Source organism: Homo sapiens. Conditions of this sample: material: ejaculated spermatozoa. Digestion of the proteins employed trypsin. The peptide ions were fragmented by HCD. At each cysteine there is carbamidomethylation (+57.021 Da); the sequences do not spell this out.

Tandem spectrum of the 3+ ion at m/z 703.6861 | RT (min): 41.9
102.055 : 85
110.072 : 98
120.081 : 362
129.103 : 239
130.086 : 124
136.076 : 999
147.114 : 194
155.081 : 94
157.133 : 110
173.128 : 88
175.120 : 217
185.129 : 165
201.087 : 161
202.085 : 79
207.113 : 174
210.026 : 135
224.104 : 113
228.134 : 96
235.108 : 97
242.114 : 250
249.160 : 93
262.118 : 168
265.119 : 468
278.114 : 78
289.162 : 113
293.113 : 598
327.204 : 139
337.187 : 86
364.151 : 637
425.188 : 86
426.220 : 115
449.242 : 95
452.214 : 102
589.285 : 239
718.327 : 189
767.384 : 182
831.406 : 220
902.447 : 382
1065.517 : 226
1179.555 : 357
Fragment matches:
y1 +R	175.120
y2 +N	289.162
y3 +H	426.220
y4 +Y	589.285
y5 +E	718.327
y6 +L	831.406
y7 +A	902.447
y8 +Y	1065.517
y9 +N	1179.555
b2 +YE	293.113
b3 +A	364.151
a2	265.119
int(PG)	155.081
int(AL-CO)	157.133
int(AL)	185.129
int(EA)	201.087
int(YA-CO)	207.113
int(PGS-H2O)	224.104
int(IN)	228.134
int(YA)	235.108
int(PGS)	242.114
int(NY)	278.114
imm. E	102.055
imm. H	110.072
imm. Y	136.076
Peptide matches:
1) YEALVPGSINYALEYHNR (99%)
Elemental formula: C96H141N25O29
Mass error: +1.8 ppm
Bonds covered: 11 of 17
Protein: Adenylate kinase 9 (AK9, Q5TCS8)
Location: 1740-1757
Species: Homo sapiens
Neutral mass: 2108.036 Da